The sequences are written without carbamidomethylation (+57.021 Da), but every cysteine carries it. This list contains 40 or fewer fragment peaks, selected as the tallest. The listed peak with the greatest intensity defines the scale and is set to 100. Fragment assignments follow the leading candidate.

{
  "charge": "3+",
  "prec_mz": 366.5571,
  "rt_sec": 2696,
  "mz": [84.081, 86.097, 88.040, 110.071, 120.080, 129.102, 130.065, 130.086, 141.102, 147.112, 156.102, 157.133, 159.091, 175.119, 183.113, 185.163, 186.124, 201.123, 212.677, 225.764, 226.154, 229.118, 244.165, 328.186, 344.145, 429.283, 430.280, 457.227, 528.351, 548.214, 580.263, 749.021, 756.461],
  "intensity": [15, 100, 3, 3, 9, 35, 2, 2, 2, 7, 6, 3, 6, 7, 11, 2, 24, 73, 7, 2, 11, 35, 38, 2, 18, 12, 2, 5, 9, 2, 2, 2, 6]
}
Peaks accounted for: y1 147.112; y2 244.165; y4 429.283; y5 528.351; y7 756.461; b2 229.118; b4 457.227; y1-H2O 129.102; y1-NH3 130.086; y2-H2O 226.154; a2 201.123; internal GK 186.124; internal DLV 328.186; internal DID 344.145; Imm-K-NH3 84.081; Imm-L/I 86.097; Imm-D 88.040
Call: LDIDLVGKPK
Assignment confidence: 0.99
Theoretical neutral mass: 1096.6492 Da | Precursor error: +0.2 ppm | Backbone bonds with an ion: 7 of 9 | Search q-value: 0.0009 | Protein match: 2OG-Fe(II) oxygenase superfamily protein (SAMN04488557_3222, A0A1I7NSG9) | Precursor neutral mass: 1096.649 Da

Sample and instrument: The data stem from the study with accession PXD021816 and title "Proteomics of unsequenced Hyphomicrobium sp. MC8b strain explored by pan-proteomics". The sample originates from Hyphomicrobium sp. MC8b. The sample: strain: MC8b; material: cells; medium: mineral minimal medium; time: exponential phase; genome: PRJEB40967. The proteins had been digested by trypsin. MS/MS acquired on Q Exactive HF.